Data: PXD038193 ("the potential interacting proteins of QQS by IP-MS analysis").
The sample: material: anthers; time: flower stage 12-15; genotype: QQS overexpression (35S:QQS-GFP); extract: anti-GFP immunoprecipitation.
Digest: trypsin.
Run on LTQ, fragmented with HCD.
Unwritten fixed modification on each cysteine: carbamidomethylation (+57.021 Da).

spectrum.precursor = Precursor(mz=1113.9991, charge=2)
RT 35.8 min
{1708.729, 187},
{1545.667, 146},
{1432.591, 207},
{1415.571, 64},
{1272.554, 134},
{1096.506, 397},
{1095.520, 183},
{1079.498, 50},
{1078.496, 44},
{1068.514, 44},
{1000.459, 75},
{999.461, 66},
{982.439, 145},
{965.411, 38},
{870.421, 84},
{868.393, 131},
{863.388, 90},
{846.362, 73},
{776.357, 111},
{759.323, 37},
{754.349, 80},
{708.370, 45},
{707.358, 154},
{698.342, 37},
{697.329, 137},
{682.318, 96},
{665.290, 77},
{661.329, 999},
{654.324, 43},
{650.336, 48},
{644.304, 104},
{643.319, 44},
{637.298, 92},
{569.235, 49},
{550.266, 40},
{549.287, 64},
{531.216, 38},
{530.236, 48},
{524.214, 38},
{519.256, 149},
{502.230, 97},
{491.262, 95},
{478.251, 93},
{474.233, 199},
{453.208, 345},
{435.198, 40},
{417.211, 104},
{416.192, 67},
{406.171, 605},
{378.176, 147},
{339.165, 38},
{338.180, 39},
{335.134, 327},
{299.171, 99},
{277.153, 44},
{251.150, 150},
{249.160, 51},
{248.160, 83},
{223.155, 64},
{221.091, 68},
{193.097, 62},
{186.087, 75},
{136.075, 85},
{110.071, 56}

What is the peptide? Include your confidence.
GYNAIYICGTDEYGTATETK - 0.99

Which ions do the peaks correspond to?
y2 +TK at 248.160, y4 +TE at 478.251, y5 +A at 549.287, y6 +T at 650.336, y7 +G at 707.358, y8 +Y at 870.421, y9 +E at 999.461, y12 +GTD at 1272.554, y13 +C at 1432.591, y14 +I at 1545.667, y15 +Y at 1708.729, b2 +GY at 221.091, b3 +N at 335.134, b4 +A at 406.171, b5 +I at 519.256, b6 +Y at 682.318, y9-NH3 at 982.439, y13-NH3 at 1415.571, y15-NH3^2 at 846.362, b5-NH3 at 502.230, b6-NH3 at 665.290, a2 at 193.097, a4 at 378.176, a5 at 491.262, a6 at 654.324, internal-NA at 186.087, internal-IY-CO at 249.160, internal-IY at 277.153, internal-NAI at 299.171, internal-IYIC at 550.266, Imm-Y at 136.075, y9 iso1 at 1000.459

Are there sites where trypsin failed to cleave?
No site was missed.

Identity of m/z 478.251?
Identity of m/z 478.251: y4 - the last 4 residues (TETK), charge 1+.

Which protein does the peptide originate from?
Methionine--tRNA ligase, cytoplasmic (At4g13780, Q9SVN5), residues 55 to 74; it is shared, with other genes numbering 4.